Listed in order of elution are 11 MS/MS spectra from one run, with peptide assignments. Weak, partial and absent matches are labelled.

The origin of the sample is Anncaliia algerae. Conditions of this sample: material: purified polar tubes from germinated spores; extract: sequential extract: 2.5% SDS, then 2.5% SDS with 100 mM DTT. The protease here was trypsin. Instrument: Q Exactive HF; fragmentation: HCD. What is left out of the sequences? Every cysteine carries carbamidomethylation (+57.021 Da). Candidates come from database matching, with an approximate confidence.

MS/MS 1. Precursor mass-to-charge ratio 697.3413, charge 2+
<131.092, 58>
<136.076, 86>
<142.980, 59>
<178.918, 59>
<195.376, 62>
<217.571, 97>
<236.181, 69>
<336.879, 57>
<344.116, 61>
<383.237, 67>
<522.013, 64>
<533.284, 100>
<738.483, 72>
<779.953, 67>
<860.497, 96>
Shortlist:
  GGNDYEIYVHVK (tentative, 60%)
Peak assignments:
m/z 136.076: immonium Y
m/z 383.237: y3
m/z 344.116: b4

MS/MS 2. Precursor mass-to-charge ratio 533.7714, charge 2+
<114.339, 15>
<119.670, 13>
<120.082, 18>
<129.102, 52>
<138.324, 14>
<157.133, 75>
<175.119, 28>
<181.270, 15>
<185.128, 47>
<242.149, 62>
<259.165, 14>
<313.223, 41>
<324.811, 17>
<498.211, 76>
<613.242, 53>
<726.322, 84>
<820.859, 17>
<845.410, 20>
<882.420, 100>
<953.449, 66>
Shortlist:
  IAGVIDYCR (firm, 99%)
Modifications: only the fixed ones
Peak assignments:
m/z 882.420: y7
m/z 726.322: y5
m/z 498.211: y3
m/z 157.133: a2
m/z 953.449: y8
m/z 242.149: b3
m/z 613.242: y4
m/z 185.128: b2
m/z 175.119: y1

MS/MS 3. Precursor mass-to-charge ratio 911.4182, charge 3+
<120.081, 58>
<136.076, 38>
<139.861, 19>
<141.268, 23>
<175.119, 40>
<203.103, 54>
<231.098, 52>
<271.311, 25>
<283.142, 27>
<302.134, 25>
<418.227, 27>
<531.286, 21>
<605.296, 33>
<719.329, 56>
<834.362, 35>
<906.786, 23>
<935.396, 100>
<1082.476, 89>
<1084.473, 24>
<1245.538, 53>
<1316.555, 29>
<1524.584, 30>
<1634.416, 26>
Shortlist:
  TEAENNNKPSFALAYFTDNTEAER (good, 90%)
Modifications: none
Peak assignments:
m/z 935.396: y8
m/z 1082.476: y9
m/z 120.081: immonium F
m/z 719.329: y6
m/z 203.103: a2
m/z 1245.538: y10
m/z 231.098: b2
m/z 175.119: y1
m/z 136.076: immonium Y
m/z 834.362: y7
m/z 605.296: y5
m/z 1316.555: y11
m/z 302.134: b3

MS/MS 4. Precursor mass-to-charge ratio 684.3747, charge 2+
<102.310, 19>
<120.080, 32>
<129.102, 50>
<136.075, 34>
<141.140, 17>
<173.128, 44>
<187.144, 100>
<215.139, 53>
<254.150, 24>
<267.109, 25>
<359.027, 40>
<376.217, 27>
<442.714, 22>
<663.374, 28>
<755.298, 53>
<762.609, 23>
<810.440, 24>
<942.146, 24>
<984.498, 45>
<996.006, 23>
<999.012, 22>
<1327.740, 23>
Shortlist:
  TIETLFSTVTQK (good, 90%)
Modifications: none
Peak assignments:
m/z 187.144: a2
m/z 215.139: b2
m/z 129.102: y1-H2O
m/z 120.080: immonium F
m/z 663.374: y6
m/z 376.217: y3
m/z 810.440: y7

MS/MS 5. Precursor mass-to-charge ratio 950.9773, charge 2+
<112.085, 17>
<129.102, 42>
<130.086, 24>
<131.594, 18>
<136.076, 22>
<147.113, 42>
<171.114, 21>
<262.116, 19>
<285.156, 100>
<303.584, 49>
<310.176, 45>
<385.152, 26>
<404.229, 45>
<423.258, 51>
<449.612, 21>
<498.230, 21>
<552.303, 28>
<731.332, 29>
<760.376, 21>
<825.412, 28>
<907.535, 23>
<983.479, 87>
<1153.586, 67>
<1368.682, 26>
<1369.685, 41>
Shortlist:
  LGNFTSQGIGTCLELYK (firm, 99%)
Modifications: only the fixed ones
Peak assignments:
m/z 285.156: b3
m/z 983.479: y8
m/z 1153.586: y10
m/z 423.258: y3
m/z 310.176: y2
m/z 147.113: y1
m/z 129.102: y1-H2O
m/z 1369.685: y12 isotope
m/z 731.332: b7-NH3
m/z 825.412: y6
m/z 552.303: y4
m/z 1368.682: y12
m/z 130.086: y1-NH3
m/z 136.076: immonium Y
m/z 171.114: b2
m/z 262.116: internal NF

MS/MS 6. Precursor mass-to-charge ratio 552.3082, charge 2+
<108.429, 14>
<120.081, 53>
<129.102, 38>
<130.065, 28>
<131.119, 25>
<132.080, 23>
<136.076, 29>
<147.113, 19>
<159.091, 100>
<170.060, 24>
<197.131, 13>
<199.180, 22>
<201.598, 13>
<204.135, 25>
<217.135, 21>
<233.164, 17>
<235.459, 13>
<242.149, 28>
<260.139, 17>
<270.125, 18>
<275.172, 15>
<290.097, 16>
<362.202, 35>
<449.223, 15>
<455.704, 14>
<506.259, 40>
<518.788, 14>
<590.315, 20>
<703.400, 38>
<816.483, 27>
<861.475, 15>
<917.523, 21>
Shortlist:
  WTLLLDSAGK (firm, 99%)
Modifications: none
Peak assignments:
m/z 159.091: immonium W
m/z 129.102: y1-H2O
m/z 703.400: y7
m/z 362.202: y4
m/z 816.483: y8
m/z 204.135: y2
m/z 917.523: y9
m/z 590.315: y6
m/z 147.113: y1
m/z 270.125: b2-H2O
m/z 260.139: a2
m/z 275.172: y3

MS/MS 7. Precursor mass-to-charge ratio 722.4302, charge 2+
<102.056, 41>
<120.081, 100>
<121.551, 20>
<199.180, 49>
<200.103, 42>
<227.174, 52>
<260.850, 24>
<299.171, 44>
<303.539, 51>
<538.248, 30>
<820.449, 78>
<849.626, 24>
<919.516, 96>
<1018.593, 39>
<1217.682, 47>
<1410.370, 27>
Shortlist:
  IIAQVVSSVTASLR (good, 90%)
Modifications: none
Peak assignments:
m/z 919.516: y9
m/z 820.449: y8
m/z 227.174: b2
m/z 199.180: a2
m/z 1217.682: y12
m/z 299.171: internal AQV
m/z 200.103: internal AQ
m/z 1018.593: y10

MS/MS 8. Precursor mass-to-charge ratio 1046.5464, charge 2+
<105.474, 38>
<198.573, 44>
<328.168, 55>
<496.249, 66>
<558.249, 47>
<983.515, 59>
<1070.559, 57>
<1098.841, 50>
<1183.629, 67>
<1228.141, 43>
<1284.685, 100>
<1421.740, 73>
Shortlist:
  MPVTEIHTISGFGLIYTGR (good, 90%)
Modifications: none
Peak assignments:
m/z 1284.685: y12
m/z 1421.740: y13
m/z 1183.629: y11
m/z 496.249: y4
m/z 983.515: y9
m/z 1070.559: y10
m/z 328.168: b3
m/z 558.249: b5

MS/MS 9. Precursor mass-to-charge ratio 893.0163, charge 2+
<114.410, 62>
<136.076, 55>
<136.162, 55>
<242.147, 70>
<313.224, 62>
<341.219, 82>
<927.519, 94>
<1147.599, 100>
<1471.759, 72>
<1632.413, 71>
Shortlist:
  GLAVVVVGYPATPVISSR (tentative, 60%)
Peak assignments:
m/z 1147.599: y11
m/z 927.519: y9
m/z 341.219: b4
m/z 242.147: b3
m/z 313.224: a4
m/z 136.076: immonium Y

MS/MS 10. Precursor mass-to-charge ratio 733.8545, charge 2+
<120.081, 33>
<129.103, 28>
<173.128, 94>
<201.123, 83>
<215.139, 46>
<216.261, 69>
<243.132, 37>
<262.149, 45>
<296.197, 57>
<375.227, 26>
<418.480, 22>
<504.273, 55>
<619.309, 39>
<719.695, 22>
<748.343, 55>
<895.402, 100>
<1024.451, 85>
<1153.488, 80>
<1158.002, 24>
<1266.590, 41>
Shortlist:
  LSLEEFEDELSR (firm, 99%)
Modifications: none
Peak assignments:
m/z 895.402: y7
m/z 173.128: a2
m/z 1024.451: y8
m/z 201.123: b2
m/z 1153.488: y9
m/z 296.197: b3-H2O
m/z 504.273: y4
m/z 748.343: y6
m/z 215.139: internal LE-CO
m/z 262.149: y2
m/z 1266.590: y10
m/z 619.309: y5
m/z 243.132: internal LE
m/z 120.081: immonium F
m/z 375.227: y3

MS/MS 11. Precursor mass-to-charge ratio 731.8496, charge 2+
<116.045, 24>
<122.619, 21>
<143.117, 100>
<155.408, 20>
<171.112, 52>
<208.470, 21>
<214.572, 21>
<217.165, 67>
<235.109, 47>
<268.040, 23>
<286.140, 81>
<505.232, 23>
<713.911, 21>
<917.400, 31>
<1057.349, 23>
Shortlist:
  AVDFLEMFEAYK (good, 90%)
Modifications: none
Peak assignments:
m/z 143.117: a2
m/z 286.140: b3
m/z 171.112: b2
m/z 235.109: internal AY
m/z 917.400: y7
m/z 505.232: internal DFLE